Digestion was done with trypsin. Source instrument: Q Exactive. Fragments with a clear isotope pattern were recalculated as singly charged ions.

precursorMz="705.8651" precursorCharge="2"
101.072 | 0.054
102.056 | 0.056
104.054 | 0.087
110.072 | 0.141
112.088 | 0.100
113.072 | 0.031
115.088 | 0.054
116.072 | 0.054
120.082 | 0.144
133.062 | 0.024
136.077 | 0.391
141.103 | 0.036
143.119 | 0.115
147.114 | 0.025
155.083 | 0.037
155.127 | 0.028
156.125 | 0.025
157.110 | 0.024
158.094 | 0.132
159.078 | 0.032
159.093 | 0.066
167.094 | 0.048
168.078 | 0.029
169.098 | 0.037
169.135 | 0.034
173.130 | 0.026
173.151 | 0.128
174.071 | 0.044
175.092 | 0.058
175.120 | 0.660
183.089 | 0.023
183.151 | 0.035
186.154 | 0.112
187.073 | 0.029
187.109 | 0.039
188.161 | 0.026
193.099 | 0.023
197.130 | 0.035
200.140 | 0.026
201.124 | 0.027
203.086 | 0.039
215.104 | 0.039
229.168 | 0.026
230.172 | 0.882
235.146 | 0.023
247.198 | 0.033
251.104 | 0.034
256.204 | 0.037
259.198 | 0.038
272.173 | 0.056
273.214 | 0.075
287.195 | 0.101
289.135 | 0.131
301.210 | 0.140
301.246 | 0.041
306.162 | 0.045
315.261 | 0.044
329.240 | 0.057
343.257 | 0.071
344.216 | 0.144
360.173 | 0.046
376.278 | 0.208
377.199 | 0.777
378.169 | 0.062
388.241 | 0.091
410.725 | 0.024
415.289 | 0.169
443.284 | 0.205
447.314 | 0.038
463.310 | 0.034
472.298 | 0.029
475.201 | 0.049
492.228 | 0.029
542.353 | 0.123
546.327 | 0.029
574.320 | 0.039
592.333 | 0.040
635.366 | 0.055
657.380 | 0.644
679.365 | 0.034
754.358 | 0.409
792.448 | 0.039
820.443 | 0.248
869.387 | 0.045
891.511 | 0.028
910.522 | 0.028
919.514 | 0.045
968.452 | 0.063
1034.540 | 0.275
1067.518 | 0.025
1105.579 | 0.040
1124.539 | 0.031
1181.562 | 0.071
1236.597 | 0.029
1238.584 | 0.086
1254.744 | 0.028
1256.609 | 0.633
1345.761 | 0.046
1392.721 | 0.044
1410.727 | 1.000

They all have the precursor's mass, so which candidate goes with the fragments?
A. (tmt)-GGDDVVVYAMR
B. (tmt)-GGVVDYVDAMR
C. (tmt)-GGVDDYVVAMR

(B)
b and y ion matches: 10 for A, 18 for B and 12 for C.

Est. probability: 0.99
What each peak is:
- 1410.73: p+
- 230.17: cleaved tag
- 377.20: y3+
- 175.12: y1+
- 657.38: b5+
- 754.36: y6+
- 136.08: imm. Y
- 1034.54: b8+
- 820.44: b6+
- 443.28: b3+
- 415.29: a3+
- 344.22: b2+
- 158.09: y1-NH3+
- 289.14: y2-NH3+
- 542.35: b4+
- 287.20: b1+
- 112.09: imm. R-NH3
- 104.05: imm. M
- 968.45: y8+
- 378.17: int VDY
- 175.09: int AM-CO
- 475.20: y4-NH3+
- 360.17: y3-NH3+
- 919.51: b7+
- 306.16: y2+
- 869.39: y7+
- 1105.58: b9+
- 203.09: int AM
- 187.11: int VD-CO
- 792.45: a6+
- 215.10: int VD
- 259.20: a1+
- 159.08: int DA-CO
- 1124.54: y10+
- 492.23: y4+
- 187.07: int DA
- 1067.52: y9+
- 157.11: y1-H2O+